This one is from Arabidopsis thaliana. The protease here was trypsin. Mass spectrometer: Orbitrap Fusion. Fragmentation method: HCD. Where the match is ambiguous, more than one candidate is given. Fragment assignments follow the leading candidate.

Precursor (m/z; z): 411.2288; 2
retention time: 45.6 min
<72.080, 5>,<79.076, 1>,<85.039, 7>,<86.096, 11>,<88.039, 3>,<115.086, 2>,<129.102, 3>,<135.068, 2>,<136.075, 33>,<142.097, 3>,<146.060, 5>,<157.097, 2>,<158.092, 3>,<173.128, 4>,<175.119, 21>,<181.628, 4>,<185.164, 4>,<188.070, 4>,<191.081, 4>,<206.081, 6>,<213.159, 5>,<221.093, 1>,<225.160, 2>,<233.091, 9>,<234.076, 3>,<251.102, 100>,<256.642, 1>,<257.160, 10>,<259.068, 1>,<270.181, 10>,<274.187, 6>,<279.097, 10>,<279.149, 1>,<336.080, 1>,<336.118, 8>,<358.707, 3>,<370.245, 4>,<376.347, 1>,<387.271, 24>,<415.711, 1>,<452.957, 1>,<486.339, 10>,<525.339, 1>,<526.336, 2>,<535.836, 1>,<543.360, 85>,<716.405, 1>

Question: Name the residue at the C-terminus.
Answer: R, arginine.

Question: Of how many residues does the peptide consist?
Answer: 7 amino acid residues.

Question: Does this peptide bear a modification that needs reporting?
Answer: Negative.

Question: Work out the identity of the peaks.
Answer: 175.12 = y1 +R; 274.19 = y2 +V; 387.27 = y3 +I; 486.34 = y4 +V; 543.36 = y5 +G; 279.10 = b2 +DY; 336.12 = b3 +G; 158.09 = y1-NH3; 257.16 = y2-NH3; 370.25 = y3-NH3; 526.34 = y5-NH3; 88.04 = a1; 251.10 = a2; 129.10 = int. GV-CO; 157.10 = int. GV; 185.16 = int. VI-CO; 213.16 = int. VI; 221.09 = int. YG; 270.18 = int. GVI; 72.08 = imm. V; 86.10 = imm. L/I; 136.08 = imm. Y

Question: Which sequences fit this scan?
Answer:
- DYGVIVR - 98%

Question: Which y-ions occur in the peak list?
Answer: y1, y2, y3, y4 and y5.

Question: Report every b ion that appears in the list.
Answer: b2 and b3.

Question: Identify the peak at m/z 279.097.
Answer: You are looking at b2 at m/z 279.097, which corresponds to the first 2 residues (DY), charge 1+.

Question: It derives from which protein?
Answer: DExH-box ATP-dependent RNA helicase DExH12 (BRR2A, Q9SYP1), residues 585 to 591.